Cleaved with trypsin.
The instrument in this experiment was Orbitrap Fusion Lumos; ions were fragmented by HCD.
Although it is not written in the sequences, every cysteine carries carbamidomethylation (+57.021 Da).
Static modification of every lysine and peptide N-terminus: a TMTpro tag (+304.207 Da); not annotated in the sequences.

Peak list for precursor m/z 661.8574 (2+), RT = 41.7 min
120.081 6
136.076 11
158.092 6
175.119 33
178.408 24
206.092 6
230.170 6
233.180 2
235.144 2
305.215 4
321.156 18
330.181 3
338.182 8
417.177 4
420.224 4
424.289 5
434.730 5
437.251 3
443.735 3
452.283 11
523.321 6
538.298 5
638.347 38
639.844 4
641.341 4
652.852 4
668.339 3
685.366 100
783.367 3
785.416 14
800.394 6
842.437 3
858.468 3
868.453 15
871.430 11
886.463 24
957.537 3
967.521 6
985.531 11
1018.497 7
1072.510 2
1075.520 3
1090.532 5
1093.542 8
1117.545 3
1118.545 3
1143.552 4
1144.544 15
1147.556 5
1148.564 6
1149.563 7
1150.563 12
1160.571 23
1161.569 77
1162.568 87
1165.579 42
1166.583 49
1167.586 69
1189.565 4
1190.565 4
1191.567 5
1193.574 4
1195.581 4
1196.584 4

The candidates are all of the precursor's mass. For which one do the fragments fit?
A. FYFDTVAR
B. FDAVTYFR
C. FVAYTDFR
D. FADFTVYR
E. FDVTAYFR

Best fit: D
In terms of matched b and y ions, the counts are 3 for A, 5 for B, 3 for C, 13 for D and 3 for E.

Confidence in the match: confident
Matched peaks: y1 = 175.119, y2 = 338.182, y3 = 437.251, y4 = 538.298, y5 = 685.366, y6 = 800.394, y7 = 871.430, b1 = 452.283, b2 = 523.321, b3 = 638.347, b4 = 785.416, b5 = 886.463, b6 = 985.531, y1-NH3 = 158.092, y2-NH3 = 321.156, y3-NH3 = 420.224, y5-NH3 = 668.339, y6-NH3 = 783.367, b5-H2O = 868.453, b6-H2O = 967.521, a1 = 424.289, a5 = 858.468, a6 = 957.537, precursor-H2O++ = 652.852, imm(F) = 120.081, imm(Y) = 136.076, tag ion = 305.215